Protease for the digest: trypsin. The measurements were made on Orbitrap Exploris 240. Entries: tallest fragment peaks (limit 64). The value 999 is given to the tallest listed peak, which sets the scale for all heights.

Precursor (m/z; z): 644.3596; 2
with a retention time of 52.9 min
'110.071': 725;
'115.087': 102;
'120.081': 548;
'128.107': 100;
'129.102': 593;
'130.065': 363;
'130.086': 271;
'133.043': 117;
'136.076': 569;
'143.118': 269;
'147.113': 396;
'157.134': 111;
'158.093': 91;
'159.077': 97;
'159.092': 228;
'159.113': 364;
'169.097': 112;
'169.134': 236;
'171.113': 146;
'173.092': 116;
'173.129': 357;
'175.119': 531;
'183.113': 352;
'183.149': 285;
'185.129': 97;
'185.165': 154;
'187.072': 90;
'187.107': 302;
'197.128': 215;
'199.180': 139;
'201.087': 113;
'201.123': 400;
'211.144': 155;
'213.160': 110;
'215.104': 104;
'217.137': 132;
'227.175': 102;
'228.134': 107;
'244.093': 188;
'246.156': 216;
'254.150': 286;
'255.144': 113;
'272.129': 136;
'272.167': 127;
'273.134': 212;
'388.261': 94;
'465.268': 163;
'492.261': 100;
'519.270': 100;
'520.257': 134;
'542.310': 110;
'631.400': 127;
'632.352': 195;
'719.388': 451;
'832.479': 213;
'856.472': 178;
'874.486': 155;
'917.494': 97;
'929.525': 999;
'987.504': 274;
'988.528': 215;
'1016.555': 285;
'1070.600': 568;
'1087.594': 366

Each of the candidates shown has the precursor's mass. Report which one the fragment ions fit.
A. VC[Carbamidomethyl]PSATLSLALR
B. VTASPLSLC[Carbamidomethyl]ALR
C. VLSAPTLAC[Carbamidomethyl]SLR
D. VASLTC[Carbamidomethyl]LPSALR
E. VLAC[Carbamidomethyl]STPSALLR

B
Matches (b and y ions) = 1 for A, 10 for B, 5 for C, 3 for D and 2 for E.

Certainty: near certain
Fragment ions:
| m/z | ion |
|---|---|
| 133.043 | imm C(cam) |
| 158.093 | y1-NH3 |
| 173.129 | a2 |
| 175.119 | y1 |
| 183.113 | b2-H2O |
| 201.123 | b2 |
| 254.150 | b3-H2O |
| 465.268 | y8 2+ |
| 519.270 | y4 |
| 632.352 | y5 |
| 719.388 | y6 |
| 832.479 | y7 |
| 929.525 | y8 |
| 1016.555 | y9 |
| 1087.594 | y10 |